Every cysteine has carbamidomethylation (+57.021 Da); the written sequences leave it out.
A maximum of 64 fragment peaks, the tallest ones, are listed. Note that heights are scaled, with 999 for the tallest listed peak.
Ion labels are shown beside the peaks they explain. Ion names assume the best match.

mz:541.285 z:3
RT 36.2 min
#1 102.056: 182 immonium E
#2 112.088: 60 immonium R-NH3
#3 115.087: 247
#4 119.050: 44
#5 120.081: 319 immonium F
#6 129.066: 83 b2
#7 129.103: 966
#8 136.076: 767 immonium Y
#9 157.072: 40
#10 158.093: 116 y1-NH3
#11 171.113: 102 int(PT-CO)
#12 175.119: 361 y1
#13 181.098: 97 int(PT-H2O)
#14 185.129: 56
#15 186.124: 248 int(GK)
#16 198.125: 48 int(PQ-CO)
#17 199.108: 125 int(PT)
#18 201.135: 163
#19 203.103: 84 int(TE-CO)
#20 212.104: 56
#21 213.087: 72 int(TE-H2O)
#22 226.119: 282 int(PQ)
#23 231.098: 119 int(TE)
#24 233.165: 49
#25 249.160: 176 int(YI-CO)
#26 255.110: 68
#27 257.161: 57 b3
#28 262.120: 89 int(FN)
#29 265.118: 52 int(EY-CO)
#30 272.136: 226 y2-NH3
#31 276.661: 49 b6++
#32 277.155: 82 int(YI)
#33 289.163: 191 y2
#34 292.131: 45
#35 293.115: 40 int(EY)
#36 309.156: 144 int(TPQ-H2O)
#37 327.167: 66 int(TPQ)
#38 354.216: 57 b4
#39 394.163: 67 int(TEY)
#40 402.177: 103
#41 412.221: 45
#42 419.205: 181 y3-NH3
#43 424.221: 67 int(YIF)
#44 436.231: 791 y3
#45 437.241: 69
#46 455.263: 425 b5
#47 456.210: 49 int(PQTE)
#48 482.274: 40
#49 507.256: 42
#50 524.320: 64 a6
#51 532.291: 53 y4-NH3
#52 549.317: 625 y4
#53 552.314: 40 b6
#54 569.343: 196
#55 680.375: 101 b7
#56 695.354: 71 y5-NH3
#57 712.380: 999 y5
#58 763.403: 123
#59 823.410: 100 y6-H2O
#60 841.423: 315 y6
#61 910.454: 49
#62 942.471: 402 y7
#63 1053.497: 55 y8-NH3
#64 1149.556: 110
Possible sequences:
1) AGKPTPQTEYIFNR | 99%
Modified residues: none
Formula: C73H112N20O22
Neutral mass: 1620.833 Da
Stretches of unproven order: A1-G2

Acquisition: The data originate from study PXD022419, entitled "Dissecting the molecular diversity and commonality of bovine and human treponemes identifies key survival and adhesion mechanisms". Conditions of this sample: material: cell pellet. Proteolytic enzyme: trypsin. Data acquired on Q Exactive.